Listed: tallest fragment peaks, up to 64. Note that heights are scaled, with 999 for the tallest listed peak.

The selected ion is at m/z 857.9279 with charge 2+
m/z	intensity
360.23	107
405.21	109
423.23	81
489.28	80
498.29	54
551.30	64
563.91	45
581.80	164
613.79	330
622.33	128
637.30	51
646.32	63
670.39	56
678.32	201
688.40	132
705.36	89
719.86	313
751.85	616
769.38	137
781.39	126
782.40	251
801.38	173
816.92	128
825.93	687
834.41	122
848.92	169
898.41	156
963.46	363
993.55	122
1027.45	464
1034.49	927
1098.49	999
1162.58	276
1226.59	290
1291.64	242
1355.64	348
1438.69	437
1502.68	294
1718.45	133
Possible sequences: {"LVFEKAEEM[Oxidation]AQTFR": "secure, 99%"}
Mods: oxidation on M9
Formula: C76H119N19O24S
Calculated monoisotopic mass: 1713.8396 Da
Matched intensity: 85%
Precursor neutral mass: 1713.841 Da
Fragment assignments:
- y3, 423.23
- y4, 551.30
- y5, 622.33
- y6, 769.38
- y7, 898.41
- y8, 1027.45
- y9, 1098.49
- y10, 1226.59
- y10(2+), 613.79
- y11, 1355.64
- y11(2+), 678.32
- y12, 1502.68
- y12(2+), 751.85
- y13(2+), 801.38
- b3, 360.23
- b4, 489.28
- b6, 688.40
- y7-64, 834.41
- y8-64, 963.46
- y9-64, 1034.49
- y10-64(2+), 581.80
- y11-64, 1291.64
- y11-64(2+), 646.32
- y12-64, 1438.69
- y12-64(2+), 719.86
- b6-18, 670.39
- p-64(2+), 825.93
- p-18(2+), 848.92

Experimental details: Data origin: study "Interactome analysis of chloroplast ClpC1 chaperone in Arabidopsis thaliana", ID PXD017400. Sample from Arabidopsis thaliana. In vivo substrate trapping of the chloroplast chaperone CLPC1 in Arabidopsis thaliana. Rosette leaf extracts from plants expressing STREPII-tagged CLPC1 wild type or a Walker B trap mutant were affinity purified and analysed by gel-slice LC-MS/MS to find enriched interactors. Conditions of this sample: material: rosette leaf, StrepTactin affinity eluate. The digest was prepared with trypsin. Instrument | Q Exactive.